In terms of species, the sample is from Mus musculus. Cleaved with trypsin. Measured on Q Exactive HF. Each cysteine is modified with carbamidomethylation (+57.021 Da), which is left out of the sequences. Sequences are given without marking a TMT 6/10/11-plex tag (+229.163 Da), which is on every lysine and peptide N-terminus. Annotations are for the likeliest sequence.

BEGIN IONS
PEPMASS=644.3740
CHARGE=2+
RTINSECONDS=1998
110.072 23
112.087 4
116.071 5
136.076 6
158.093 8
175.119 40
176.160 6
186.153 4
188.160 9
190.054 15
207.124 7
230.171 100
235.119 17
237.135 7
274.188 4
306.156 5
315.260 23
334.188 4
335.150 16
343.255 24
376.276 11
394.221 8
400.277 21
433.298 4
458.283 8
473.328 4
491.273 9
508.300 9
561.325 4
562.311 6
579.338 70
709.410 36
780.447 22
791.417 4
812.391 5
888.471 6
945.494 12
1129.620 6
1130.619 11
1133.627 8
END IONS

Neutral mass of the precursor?
Take the m/z, subtract 1.00728, multiply what remains by 2, and you get 1286.733 Da.

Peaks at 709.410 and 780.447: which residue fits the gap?
The peaks are 71.037 apart, matching alanine (A) with residue mass 71.037.

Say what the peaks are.
y1 +R (175.12), y2 +V (274.19), y4 +PH (508.30), y5 +A (579.34), y7 +PD (791.42), y8 +P (888.47), y9 +G (945.49), b1 +L (343.26), b2 +G (400.28), b5 +PPD (709.41), b6 +A (780.45), y1-17 (158.09), y3-17 (394.22), y4-17 (491.27), y5-17 (562.31), a1 (315.26), PH-28 internal (207.12), PH internal (235.12), HV internal (237.14), APH internal (306.16), PHV internal (334.19), immonium H (110.07), immonium R-17 (112.09), tag ion (230.17)

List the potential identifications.
1. LGPPDAPHVR [99%]